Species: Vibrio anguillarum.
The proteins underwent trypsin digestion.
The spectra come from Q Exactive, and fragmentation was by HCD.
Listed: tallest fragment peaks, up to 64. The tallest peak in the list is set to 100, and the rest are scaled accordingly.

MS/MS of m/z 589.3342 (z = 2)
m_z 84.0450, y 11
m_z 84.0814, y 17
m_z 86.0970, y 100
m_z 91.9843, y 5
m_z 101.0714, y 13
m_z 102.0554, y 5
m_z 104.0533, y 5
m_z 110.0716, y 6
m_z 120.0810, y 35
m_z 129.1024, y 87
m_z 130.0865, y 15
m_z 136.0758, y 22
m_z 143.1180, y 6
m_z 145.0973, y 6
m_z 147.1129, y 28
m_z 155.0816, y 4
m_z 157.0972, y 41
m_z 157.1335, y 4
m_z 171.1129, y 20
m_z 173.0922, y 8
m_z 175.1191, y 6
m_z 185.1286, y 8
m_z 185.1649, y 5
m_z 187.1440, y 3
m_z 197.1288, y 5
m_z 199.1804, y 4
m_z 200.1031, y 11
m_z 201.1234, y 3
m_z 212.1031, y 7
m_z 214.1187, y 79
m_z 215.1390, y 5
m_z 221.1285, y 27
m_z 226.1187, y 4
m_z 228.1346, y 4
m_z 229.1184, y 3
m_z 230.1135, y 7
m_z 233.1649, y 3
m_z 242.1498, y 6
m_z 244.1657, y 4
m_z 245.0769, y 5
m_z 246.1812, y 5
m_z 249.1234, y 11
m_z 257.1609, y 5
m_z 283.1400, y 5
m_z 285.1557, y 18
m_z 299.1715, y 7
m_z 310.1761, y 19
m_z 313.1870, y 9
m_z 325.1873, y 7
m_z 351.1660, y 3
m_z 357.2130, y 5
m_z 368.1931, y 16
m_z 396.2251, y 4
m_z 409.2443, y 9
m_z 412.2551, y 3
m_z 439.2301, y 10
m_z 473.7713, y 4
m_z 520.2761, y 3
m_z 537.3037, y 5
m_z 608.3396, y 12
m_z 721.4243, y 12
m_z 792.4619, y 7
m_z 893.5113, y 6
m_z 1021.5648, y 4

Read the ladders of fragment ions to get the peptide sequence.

The precursor is at m/z 589.3342, its charge is 2+, and its neutral mass is 1176.654 Da.

Reading from the C-terminal end, the y series starts at water plus a proton (19.018):
y1 147.1129: +128.0951 = K
y2 310.1761: +163.0632 = Y
y3 409.2443: +99.0682 = V
y4 537.3037: +128.0594 = Q
y5 608.3396: +71.0359 = A
y6 721.4243: +113.0847 = L/I
y7 792.4619: +71.0376 = A
y8 893.5113: +101.0494 = T
y 1021.5648: +128.0535 = possibly Q, or A + G
What remains between the final y ion and the whole peptide (MH+)? 156.10 = possibly R, or G + V

With a proton (1.007) as the starting point, the b ladder from the N-terminus reads:
b 157.0972: +156.0899 = possibly R, or G + V
b 214.1187: +57.0215 = G
b 285.1557: +71.0370 = A

From these steps alone: <156.0899>GATALAQVYK. L = Leu or Ile.

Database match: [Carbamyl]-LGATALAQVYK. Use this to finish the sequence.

156.0899 Da is [Carbamyl]-L, whose residues add up to 156.090.
Peptide mass: 1176.650 Da (calculated).

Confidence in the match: highly likely, 90%
Marked peaks: immonium Q-NH3 84.0450 | immonium K-NH3 84.0814 | immonium L/I 86.0970 | immonium Q 101.0714 | a1 129.1024 | y1-NH3 130.0865 | immonium Y 136.0758 | AT-CO internal 145.0973 | y1 147.1129 | AT-H2O internal 155.0816 | b1 157.0972 | AL-CO internal 157.1335 | AT internal 173.0922 | AL internal 185.1286 | AQ internal 200.1031 | GAT-H2O internal 212.1031 | b2 214.1187 | QV internal 228.1346 | GAT internal 230.1135 | a3 257.1609 | b3 285.1557 | AQV internal 299.1715 | y2 310.1761 | LAQ internal 313.1870 | ATAL internal 357.2130 | b4-H2O 368.1931 | y3 409.2443 | LAQV internal 412.2551 | b5-H2O 439.2301 | y9-H2O^2 473.7713 | y4-NH3 520.2761 | y4 537.3037 | y5 608.3396 | y6 721.4243 | y7 792.4619 | y8 893.5113 | y10 1021.5648